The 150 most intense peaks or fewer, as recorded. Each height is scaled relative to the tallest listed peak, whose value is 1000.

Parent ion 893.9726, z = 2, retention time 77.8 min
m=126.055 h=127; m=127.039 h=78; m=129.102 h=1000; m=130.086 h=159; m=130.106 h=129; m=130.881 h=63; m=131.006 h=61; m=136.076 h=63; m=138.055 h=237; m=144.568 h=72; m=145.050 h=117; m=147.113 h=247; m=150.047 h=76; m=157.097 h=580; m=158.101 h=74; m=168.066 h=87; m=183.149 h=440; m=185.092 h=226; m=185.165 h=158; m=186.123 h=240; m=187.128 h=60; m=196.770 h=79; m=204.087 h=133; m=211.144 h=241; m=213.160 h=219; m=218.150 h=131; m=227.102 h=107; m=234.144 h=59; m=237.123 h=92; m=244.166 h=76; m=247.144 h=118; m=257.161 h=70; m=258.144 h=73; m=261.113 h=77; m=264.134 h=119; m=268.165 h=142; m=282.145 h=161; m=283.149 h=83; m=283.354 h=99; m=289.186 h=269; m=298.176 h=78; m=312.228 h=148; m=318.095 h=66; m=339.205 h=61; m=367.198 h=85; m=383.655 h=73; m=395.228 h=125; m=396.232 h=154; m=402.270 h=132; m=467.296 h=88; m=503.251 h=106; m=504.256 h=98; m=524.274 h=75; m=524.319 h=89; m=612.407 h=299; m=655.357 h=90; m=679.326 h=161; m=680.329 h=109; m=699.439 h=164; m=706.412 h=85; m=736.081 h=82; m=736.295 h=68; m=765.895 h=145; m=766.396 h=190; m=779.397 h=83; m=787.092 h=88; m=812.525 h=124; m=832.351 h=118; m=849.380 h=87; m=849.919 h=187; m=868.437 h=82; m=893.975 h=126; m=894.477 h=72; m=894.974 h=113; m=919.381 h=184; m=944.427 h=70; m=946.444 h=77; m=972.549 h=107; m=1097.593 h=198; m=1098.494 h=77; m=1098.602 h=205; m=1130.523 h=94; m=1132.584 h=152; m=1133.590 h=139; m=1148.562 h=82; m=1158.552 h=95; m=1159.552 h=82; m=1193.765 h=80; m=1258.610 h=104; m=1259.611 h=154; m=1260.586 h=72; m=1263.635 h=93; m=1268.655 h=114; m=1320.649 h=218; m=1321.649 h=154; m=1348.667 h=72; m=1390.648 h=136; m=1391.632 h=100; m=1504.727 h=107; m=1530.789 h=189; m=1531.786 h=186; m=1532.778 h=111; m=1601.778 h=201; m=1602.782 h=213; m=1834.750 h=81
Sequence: AGKPLGMC[+57.0215]C[+57.0215]ISPILAAK - 0.99
Chemical formula: C77H135N21O21S3; Error: +0.2 ppm; Explained intensity: 36%; Protein match: Si:ch211-153b23.5 (A0A8C4EHH5); Location: 128-144; Observed mass: 1785.931 Da
Annotated peaks:
y1-H2O+: 129.102
y1-NH3+: 130.086
y1-H2O+ iso1: 130.106
y1+: 147.113
y2+: 218.150
b3+: 257.161
internal PLG: 268.165
y3+: 289.186
internal ISP: 298.176
y4+: 402.270
b5+: 467.296
b6+: 524.319
y6+: 612.407
b7+: 655.357
y7+: 699.439
y14++: 765.895
y14++ iso1: 766.396
y8+: 812.525
precursor++: 893.975
precursor++ iso1: 894.477
precursor++ iso2: 894.974
y9+: 972.549
y10+: 1132.584
y10+ iso1: 1133.590
y11+: 1263.635
y12+: 1320.649
y12+ iso1: 1321.649
y14+: 1530.789
y14+ iso1: 1531.786
y14+ iso2: 1532.778

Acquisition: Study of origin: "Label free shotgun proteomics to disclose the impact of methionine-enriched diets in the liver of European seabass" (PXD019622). The specimen is from Dicentrarchus labrax. The sample: material: liver; time: 85 days of feeding. Protein cleavage by trypsin. The mass spectrometer used for acquisition was Q Exactive.